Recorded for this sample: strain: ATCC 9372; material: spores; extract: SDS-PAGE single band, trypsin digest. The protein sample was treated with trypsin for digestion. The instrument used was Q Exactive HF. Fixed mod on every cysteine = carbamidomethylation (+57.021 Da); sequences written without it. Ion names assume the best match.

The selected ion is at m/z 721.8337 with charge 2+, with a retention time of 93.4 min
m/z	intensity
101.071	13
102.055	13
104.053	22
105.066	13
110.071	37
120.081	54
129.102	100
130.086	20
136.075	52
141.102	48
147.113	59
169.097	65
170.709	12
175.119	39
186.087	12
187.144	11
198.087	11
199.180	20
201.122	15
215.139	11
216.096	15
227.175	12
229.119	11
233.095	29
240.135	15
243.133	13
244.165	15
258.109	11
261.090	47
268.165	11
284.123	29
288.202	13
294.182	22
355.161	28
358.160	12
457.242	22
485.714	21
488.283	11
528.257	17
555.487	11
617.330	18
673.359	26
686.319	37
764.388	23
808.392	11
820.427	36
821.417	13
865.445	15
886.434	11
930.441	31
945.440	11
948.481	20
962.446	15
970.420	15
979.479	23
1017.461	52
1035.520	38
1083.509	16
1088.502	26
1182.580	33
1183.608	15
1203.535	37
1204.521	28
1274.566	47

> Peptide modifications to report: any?
Negative.

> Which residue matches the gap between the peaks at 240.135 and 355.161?
Between the peaks lies a gap of 115.026, matching aspartate (D), for which the residue mass is 115.027.

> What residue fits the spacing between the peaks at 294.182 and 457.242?
Taking the difference yields 163.060, in agreement with tyrosine (Y), residue mass 163.063.

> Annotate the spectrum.
104.053 = imm M, 120.081 = imm F, 129.102 = y1-H2O, 130.086 = y1-NH3, 136.075 = imm Y, 141.102 = a2, 147.113 = y1, 169.097 = b2, 201.122 = int LD-CO, 229.119 = int LD, 240.135 = b3, 258.109 = int ADA, 284.123 = int PAD, 294.182 = y2, 355.161 = b4, 457.242 = y3, 686.319 = y12++, 930.441 = y7, 1017.461 = y8, 1088.502 = y9, 1203.535 = y10, 1274.566 = y11

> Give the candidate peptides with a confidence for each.
APADASMNLDYFK
Confidence in the match: confident
Likely co-fragmented peptide: VKTHEMEDLVNTFENQVK (3+, m/z 721.03): 488.283 = y4, 764.388 = y6, 865.445 = y7, 979.479 = y8, 1083.509 = b9, 1182.580 = b10